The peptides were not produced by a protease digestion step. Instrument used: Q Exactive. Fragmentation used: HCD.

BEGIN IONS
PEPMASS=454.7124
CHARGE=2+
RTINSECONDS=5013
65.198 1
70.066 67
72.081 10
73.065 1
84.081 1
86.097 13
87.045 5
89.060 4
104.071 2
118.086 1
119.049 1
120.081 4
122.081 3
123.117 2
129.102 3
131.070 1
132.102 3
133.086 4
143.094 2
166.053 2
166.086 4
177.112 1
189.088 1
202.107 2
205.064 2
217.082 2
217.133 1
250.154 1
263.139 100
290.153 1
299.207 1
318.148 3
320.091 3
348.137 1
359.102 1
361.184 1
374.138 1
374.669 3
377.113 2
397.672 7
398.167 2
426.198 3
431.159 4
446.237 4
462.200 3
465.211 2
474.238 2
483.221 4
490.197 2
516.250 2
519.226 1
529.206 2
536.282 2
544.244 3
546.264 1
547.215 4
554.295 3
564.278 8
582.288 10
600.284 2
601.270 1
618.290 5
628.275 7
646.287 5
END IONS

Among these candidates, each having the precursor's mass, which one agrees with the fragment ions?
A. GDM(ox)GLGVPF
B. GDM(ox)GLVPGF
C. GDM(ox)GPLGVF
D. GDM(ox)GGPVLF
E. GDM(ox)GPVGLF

A
Matched b and y ions by option: 7 for A, 4 for B, 3 for C, 3 for D and 3 for E.

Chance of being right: 99%
Peak assignments:
70.066  imm P
72.081  imm V
86.097  imm L/I
120.081  imm F
166.086  y_1
205.064  int(M(ox)G)
263.139  y_2
318.148  int(M(ox)GL)
320.091  b_3
359.102  b_4-H2O
377.113  b_4
426.198  b_5-CH4SO
462.200  a_5
483.221  b_6-CH4SO
490.197  b_5
519.226  a_6
529.206  b_6-H2O
547.215  b_6
582.288  b_7-CH4SO
618.290  a_7
628.275  b_7-H2O
646.287  b_7